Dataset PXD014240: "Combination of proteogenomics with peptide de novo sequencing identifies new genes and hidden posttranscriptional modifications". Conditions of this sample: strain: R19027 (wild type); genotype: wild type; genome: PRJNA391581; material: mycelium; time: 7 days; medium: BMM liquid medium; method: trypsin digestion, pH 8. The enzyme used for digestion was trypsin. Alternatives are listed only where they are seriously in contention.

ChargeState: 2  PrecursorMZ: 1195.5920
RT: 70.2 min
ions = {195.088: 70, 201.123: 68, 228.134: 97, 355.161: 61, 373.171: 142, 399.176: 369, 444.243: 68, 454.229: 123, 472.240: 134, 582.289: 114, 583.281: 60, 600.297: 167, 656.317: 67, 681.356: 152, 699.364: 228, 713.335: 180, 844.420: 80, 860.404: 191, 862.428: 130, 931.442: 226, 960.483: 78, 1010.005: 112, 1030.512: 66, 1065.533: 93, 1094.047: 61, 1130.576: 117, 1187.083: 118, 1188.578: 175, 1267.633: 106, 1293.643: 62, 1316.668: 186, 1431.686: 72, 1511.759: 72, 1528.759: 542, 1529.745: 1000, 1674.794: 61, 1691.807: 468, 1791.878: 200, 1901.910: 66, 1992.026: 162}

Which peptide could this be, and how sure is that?
- SLGDVQVYPDKGTVAFGSGLHGW	99%

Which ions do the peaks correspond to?
195.088 = internal HG, 201.123 = b(2), 228.134 = internal VQ, 355.161 = b(4)-H2O, 373.171 = b(4), 399.176 = y(3), 444.243 = a(5), 454.229 = b(5)-H2O, 472.240 = b(5), 582.289 = b(6)-H2O, 600.297 = b(6), 656.317 = y(6), 681.356 = b(7)-H2O, 699.364 = b(7), 713.335 = y(7), 844.420 = b(8)-H2O, 860.404 = y(8), 862.428 = b(8), 931.442 = y(9), 1030.512 = y(10), 1187.083 = precursor-NH3++, 1188.578 = y(12), 1316.668 = y(13), 1431.686 = y(14), 1528.759 = y(15), 1674.794 = y(16)-NH3, 1691.807 = y(16), 1901.910 = y(18)-NH3, 1992.026 = b(20)

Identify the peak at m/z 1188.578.
That's y(12) at m/z 1188.578, in other words the last 12 residues (GTVAFGSGLHGW), charge 1+.

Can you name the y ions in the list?
y3, y6, y7, y8, y9, y10, y12, y13, y14, y15 and y16.

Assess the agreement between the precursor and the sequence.
theoretical_mz=1195.5924; error=-0.3 ppm.